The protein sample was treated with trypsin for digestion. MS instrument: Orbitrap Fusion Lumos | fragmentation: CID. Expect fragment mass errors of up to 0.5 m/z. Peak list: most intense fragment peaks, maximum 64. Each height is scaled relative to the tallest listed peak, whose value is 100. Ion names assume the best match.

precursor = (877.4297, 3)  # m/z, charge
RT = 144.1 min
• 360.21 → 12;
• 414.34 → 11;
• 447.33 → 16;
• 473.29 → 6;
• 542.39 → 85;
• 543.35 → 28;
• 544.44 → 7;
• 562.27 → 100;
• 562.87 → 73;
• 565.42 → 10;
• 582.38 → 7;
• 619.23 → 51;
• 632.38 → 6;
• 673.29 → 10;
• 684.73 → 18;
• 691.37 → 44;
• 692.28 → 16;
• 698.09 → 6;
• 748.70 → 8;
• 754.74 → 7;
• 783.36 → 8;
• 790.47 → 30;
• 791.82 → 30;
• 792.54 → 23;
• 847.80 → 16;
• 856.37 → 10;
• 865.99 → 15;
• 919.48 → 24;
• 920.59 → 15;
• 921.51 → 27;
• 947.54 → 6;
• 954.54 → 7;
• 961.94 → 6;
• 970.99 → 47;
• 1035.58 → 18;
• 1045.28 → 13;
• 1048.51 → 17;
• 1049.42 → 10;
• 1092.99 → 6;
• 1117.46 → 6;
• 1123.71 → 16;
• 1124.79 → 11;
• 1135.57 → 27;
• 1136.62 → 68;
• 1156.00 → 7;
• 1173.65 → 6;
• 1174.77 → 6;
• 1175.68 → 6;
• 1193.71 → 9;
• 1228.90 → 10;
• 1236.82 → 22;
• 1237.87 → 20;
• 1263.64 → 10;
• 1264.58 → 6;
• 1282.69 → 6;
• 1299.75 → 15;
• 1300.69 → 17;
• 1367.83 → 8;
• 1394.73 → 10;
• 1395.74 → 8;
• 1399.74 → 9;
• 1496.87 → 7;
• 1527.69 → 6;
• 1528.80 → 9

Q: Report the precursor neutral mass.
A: Evaluating 3 × (m/z − 1.00728) gives 2629.267 Da.

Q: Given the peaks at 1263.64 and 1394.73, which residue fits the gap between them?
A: The observed gap, 131.09, agrees with the residue mass of methionine (M), 131.04.

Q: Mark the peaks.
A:
360.21  y4
414.34  b2
447.33  y5
542.39  b3
543.35  b3 13C
562.27  y6
632.38  y12++
673.29  y7-H2O
691.37  y7
692.28  y7 13C
698.09  y13++
748.70  b11++
754.74  y14++
790.47  y8
791.82  b12++
847.80  b13-H2O++
856.37  b13++
919.48  y9
920.59  y9 13C
970.99  b15++
1045.28  y19++
1048.51  y10
1049.42  y10 13C
1117.46  y11-H2O
1123.71  b8
1124.79  b8 13C
1135.57  y11
1228.90  b21++
1236.82  b9
1237.87  b9 13C
1263.64  y12
1264.58  y12 13C
1367.83  b10
1394.73  y13
1395.74  y13 13C

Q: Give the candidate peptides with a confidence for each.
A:
  [TMT6plex]-ALQPPC[Carbamidomethyl]NLLMQSEEVEDSGGAR, secure